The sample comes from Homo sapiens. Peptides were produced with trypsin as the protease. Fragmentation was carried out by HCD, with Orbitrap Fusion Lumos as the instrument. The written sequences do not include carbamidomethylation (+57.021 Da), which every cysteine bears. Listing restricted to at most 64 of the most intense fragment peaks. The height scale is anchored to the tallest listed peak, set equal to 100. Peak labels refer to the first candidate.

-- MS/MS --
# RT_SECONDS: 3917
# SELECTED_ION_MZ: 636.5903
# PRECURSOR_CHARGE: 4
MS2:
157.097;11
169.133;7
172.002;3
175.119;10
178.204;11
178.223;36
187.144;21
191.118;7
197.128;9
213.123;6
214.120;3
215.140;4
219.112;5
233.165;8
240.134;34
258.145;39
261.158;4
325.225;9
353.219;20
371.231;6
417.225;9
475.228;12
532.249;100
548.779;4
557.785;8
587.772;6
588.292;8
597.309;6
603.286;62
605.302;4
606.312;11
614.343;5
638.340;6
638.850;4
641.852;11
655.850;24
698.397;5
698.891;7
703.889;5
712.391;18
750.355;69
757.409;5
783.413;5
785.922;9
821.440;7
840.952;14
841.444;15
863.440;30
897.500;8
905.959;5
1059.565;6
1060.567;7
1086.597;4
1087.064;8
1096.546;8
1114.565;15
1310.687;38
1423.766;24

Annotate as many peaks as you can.
- 175.119: y1
- 475.228: y4
- 532.249: y5
- 603.286: y6
- 750.355: y7
- 863.440: y8
- 1059.565: y10
- 638.340: y17^3
- 1087.064: y19^2
- 157.097: b2
- 258.145: b3
- 371.231: b4
- 840.952: b15^2
- 897.500: b16^2
- 240.134: b3-H2O
- 353.219: b4-H2O
- 169.133: int(PV-CO)
- 187.144: int(TI-CO)
- 191.118: int(FA-CO)
- 197.128: int(PV)
- 215.140: int(TI)
- 219.112: int(FA)
- 417.225: int(PYR)
- 1060.567: y10+i

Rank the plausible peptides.
* GVTIPYRPK(gg)PSSSPVIFAGGQDR 99%

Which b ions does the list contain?
b2, b3, b4, b15 and b16.